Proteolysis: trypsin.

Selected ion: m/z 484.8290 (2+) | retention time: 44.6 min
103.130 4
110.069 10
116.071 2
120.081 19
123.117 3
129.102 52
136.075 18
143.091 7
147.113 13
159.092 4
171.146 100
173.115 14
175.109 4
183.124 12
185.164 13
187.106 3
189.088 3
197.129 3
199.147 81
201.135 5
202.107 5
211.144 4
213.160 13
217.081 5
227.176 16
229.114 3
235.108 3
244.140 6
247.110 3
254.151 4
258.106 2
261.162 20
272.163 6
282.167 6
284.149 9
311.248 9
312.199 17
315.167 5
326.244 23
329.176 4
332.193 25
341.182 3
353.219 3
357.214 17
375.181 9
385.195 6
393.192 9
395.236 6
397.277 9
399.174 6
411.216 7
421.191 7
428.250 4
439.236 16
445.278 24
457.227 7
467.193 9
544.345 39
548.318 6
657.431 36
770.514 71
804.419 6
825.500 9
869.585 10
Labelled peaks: 147.113: y1+ | 332.193: y3+ | 445.278: y4+ | 544.345: y5+ | 657.431: y6+ | 770.514: y7+ | 869.585: y8+ | 199.147: b2+ | 129.102: y1-H2O+ | 315.167: y3-NH3+ | 428.250: y4-NH3+ | 185.164: int. VL-CO | 213.160: int. VL | 227.176: int. LL | 326.244: int. VLL
Hits:
  VVLLVLANK: 99%
Modifications: none
Calculated monoisotopic mass: 967.6430 Da
Explained intensity: 48%
Measured neutral mass: 967.643 Da
Order not shown by the fragments: A7-N8